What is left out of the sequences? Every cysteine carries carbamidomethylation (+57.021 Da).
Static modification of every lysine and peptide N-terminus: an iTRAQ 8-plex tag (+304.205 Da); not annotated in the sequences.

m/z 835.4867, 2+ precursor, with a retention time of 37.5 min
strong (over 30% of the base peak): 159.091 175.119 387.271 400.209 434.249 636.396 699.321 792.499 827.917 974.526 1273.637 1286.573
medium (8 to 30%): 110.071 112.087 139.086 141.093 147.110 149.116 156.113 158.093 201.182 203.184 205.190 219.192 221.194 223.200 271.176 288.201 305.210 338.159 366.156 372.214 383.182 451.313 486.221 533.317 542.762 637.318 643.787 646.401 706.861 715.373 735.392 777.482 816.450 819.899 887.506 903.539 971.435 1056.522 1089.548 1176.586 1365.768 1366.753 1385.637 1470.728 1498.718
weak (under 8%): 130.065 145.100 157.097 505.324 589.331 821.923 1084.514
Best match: EVITGVMGQK (confidence 90%)
Elemental formula: C59[13C]14H128N18[15N]2O21S
Calculated monoisotopic mass: 1668.9694 Da
Matched intensity: 11%
Bond coverage: 6 of 9
Protein's organism: Penaeus vannamei
Observed mass: 1668.959 Da
Ions assigned: 305.210 cleaved tag; 434.249 b1; 451.313 y1; 505.324 a2; 533.317 b2; 636.396 y3; 646.401 b3; 903.539 b6

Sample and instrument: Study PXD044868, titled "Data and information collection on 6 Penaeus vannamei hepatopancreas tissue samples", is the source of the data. Taxon: Penaeus vannamei. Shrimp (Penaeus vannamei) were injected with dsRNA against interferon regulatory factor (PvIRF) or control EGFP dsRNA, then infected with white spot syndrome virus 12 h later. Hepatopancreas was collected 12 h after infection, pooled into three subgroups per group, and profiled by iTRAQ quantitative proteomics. Sample details: material: hepatopancreas; treatment: white spot syndrome virus infection; time: 12 h post infection. The digestion used trypsin. MS/MS acquired on Q Exactive HF.